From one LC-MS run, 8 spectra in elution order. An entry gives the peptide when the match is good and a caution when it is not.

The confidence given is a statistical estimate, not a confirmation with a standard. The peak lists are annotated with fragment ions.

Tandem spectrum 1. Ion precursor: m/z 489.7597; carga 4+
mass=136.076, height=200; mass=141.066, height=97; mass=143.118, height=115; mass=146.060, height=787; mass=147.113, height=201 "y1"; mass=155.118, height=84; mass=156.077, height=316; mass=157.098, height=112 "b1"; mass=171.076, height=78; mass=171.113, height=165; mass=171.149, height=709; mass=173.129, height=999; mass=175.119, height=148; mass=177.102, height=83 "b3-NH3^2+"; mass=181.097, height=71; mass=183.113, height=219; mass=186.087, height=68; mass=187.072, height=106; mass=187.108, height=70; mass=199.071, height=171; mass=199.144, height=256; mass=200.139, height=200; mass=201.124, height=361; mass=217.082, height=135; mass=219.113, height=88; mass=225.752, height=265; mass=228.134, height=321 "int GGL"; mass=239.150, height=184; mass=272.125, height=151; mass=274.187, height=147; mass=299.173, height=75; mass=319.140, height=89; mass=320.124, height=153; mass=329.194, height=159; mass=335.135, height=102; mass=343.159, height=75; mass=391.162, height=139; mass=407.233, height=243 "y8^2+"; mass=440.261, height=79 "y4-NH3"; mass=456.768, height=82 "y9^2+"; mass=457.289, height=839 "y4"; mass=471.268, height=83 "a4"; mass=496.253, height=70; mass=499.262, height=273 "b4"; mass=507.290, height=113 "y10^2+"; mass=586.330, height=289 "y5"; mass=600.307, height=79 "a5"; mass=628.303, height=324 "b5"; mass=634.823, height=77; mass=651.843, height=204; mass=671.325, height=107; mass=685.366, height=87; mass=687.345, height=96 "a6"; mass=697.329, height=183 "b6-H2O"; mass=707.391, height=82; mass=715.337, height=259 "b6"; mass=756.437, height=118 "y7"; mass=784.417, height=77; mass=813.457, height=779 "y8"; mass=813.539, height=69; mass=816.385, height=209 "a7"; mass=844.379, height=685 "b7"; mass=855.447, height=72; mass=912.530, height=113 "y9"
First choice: (cam)-VRGEESEVTVGGLEPGRK
Match probability: 75%
Alternatives: VRGE(cam)ESEVTVGGLEPGRK, 10%; something unlisted, 15%
Protein: Tenascin-X (TNXB, P22105)

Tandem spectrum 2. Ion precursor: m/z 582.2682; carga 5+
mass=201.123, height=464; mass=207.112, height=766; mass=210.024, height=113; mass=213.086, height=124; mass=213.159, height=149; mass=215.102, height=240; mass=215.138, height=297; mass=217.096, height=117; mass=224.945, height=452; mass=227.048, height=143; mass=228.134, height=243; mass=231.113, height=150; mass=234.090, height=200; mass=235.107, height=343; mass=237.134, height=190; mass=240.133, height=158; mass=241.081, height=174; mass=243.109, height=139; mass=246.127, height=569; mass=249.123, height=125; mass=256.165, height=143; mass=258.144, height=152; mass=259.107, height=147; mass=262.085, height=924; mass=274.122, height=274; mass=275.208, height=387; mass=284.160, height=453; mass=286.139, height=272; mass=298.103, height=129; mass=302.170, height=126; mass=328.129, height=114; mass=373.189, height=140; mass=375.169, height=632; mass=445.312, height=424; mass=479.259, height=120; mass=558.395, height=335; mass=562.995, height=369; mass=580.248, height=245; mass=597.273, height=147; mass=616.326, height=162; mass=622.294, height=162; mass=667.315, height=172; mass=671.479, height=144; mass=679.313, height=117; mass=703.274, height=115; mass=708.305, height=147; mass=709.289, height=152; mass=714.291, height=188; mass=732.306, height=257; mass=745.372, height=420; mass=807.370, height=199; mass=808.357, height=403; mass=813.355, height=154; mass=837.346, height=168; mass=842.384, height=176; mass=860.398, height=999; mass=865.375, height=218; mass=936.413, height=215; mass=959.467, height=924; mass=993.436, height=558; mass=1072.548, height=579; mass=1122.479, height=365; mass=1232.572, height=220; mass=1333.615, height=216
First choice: none found

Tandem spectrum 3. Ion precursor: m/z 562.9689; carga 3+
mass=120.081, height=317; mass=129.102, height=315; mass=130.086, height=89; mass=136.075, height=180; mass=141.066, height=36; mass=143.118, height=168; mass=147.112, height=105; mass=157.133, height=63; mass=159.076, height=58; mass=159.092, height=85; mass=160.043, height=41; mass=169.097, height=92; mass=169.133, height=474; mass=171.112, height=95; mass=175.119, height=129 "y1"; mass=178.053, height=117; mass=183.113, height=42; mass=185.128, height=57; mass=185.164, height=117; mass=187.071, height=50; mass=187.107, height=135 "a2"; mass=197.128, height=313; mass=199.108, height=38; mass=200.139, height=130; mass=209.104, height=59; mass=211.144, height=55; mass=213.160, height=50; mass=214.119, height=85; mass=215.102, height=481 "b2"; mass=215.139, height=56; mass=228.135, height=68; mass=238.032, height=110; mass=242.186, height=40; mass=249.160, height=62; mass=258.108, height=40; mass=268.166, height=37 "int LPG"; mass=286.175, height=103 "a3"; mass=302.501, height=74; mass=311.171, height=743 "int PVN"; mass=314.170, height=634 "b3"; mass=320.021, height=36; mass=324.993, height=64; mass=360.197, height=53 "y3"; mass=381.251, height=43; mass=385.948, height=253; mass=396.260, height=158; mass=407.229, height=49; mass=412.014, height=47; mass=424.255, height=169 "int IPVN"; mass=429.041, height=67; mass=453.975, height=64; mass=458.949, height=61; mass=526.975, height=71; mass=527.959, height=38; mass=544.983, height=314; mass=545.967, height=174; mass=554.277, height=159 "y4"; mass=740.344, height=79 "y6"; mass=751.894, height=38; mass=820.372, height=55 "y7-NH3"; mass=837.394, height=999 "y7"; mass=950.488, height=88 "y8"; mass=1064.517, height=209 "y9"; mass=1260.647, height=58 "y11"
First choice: VDVIPVNLPGEH(cam)GQR
Match probability: 75%
Alternatives: something unlisted, 25%

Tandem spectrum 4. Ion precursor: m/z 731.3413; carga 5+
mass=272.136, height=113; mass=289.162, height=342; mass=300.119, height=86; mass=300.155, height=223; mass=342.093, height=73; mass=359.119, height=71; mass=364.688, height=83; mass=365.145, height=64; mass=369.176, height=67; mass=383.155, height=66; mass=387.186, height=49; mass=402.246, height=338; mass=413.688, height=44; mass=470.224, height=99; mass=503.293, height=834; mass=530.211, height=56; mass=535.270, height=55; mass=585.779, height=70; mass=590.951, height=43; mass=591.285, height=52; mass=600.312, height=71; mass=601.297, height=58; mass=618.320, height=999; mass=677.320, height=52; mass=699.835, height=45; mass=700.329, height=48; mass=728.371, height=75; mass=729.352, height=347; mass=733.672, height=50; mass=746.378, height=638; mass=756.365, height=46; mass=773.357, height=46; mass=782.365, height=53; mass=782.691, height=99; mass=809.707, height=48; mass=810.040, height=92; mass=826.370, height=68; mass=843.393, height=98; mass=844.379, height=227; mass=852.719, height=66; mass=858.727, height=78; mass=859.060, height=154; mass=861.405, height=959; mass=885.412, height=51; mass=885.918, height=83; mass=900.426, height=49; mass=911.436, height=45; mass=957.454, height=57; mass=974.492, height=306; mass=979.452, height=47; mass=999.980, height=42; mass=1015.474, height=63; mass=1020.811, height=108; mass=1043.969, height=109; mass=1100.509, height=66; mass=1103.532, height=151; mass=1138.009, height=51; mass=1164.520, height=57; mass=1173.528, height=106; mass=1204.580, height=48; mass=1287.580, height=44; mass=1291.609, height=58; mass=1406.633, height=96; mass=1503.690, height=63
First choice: not identified

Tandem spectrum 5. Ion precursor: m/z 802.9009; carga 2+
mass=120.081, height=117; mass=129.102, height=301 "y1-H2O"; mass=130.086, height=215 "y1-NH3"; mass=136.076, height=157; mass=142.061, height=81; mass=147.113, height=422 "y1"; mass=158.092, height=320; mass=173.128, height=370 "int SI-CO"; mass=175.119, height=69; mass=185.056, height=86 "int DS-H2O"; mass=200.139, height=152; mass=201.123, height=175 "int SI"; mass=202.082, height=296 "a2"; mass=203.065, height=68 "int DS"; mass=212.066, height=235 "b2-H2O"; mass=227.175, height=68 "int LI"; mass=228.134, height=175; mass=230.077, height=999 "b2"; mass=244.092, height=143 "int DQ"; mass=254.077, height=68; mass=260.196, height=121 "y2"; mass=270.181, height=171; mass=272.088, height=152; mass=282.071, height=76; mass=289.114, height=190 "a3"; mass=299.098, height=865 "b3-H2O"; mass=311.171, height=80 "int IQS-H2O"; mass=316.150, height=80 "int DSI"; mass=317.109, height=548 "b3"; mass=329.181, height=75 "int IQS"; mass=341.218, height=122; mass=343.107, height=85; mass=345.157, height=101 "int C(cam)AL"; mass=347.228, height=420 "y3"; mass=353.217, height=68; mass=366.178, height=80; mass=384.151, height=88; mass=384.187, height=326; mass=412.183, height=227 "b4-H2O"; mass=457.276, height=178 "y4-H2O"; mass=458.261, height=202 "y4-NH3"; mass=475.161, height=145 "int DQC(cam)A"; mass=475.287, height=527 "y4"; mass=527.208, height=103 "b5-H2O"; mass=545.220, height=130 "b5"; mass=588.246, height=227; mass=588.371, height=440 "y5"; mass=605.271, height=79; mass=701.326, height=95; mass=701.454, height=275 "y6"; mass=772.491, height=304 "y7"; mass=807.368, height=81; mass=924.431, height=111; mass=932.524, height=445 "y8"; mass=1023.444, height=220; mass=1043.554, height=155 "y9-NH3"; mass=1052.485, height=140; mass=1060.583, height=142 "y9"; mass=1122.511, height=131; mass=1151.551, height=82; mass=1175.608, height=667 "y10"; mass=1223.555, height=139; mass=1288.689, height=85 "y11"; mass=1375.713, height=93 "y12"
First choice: (cam)-GDSIDQC(cam)ALIQSIK
Match probability: 65%
Alternatives: GD(cam)SIDQC(cam)ALIQSIK, 5%; something unlisted, 30%

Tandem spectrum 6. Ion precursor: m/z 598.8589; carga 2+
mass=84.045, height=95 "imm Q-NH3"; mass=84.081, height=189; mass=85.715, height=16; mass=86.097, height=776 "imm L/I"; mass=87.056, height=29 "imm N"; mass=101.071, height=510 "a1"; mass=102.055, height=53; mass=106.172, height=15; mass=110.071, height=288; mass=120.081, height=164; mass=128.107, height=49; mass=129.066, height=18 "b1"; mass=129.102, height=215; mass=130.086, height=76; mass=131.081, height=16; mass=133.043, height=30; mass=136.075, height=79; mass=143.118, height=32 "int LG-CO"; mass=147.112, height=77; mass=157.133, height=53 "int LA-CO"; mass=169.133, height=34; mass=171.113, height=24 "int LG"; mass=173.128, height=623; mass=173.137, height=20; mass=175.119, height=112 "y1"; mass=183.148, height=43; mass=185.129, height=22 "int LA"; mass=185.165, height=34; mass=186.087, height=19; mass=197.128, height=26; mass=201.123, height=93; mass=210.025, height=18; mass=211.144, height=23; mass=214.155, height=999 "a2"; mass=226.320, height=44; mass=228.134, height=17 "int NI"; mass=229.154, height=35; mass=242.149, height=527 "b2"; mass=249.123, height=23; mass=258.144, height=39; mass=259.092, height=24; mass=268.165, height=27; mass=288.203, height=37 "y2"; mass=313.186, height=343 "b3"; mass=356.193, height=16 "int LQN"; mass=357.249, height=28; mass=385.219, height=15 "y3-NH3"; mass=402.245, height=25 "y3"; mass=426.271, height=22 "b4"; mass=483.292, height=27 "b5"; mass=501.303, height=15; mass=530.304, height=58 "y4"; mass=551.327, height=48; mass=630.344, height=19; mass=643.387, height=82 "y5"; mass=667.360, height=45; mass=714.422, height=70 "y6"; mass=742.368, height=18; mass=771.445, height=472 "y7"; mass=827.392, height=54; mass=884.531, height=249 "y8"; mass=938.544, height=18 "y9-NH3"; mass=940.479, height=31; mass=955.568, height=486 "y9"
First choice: (cam)-ALALGALQNIR
Match probability: 80%
Alternatives: something unlisted, 20%

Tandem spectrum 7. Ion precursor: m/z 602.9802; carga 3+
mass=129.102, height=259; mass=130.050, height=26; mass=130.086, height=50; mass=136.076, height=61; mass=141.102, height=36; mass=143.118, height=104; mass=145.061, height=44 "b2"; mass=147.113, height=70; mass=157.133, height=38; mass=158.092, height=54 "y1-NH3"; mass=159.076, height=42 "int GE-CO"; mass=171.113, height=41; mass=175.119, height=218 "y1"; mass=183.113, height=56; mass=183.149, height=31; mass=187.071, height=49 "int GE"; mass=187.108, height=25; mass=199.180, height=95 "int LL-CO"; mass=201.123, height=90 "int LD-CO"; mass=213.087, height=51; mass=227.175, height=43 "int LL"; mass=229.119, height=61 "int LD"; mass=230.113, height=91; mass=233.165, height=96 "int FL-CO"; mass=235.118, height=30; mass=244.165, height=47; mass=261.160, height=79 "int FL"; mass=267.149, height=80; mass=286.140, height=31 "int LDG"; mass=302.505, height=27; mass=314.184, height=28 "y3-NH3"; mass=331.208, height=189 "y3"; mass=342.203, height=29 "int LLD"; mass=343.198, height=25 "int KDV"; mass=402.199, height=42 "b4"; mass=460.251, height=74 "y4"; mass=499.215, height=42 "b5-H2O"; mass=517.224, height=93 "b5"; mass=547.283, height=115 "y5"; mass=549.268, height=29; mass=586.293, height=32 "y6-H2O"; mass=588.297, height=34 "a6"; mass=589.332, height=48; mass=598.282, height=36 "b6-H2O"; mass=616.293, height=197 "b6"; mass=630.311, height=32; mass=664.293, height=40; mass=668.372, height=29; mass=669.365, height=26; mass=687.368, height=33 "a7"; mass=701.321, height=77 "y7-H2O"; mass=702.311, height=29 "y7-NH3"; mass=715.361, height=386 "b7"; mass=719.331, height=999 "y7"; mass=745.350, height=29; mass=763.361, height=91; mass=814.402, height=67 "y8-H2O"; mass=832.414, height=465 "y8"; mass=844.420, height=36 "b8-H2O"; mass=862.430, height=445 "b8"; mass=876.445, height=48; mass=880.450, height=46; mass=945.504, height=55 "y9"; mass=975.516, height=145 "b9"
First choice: SGEKDVVFLLDGSEGVR
Match probability: 99%
Modified residues: none | Elemental formula: C78H127N21O28 | Monoisotopic mass: 1805.9159 Da | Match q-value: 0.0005 | Protein: Collagen alpha-3(VI) chain (COL6A3, P12111)

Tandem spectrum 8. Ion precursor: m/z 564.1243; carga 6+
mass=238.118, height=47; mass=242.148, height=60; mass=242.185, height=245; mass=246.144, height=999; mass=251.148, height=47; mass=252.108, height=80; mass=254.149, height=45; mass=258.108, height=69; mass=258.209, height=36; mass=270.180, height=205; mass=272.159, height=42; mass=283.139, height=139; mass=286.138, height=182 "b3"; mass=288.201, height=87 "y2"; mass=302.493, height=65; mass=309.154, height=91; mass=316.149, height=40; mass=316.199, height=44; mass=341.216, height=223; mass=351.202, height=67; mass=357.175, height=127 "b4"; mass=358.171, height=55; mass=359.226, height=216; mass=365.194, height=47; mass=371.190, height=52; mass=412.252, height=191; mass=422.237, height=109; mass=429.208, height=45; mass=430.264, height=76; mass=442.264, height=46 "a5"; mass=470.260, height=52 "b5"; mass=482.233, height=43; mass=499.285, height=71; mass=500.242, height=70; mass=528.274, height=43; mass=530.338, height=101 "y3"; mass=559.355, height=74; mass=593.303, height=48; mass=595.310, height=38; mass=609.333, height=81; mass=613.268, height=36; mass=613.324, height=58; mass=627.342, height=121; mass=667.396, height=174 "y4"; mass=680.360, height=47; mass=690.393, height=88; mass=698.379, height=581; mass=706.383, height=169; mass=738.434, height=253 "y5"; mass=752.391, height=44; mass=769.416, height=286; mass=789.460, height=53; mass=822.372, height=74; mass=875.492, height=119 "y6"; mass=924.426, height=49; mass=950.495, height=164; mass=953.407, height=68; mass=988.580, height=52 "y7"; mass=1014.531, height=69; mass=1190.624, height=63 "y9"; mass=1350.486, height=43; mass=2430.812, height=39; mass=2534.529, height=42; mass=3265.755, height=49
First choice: VADALTNAVAHVDDMPNALSALSDLHAHK(glut)LR
Match probability: 40%
Alternatives: something unlisted, 60%

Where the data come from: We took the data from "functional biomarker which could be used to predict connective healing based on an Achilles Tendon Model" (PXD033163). Species: Homo sapiens. Experimental condition: material: Achilles tendon biopsy; clinical group: acute Achilles tendon rupture; method: C18 nanoLC, Q Exactive HF, data-dependent HCD. The digestion used trypsin. Acquired with HCD fragmentation.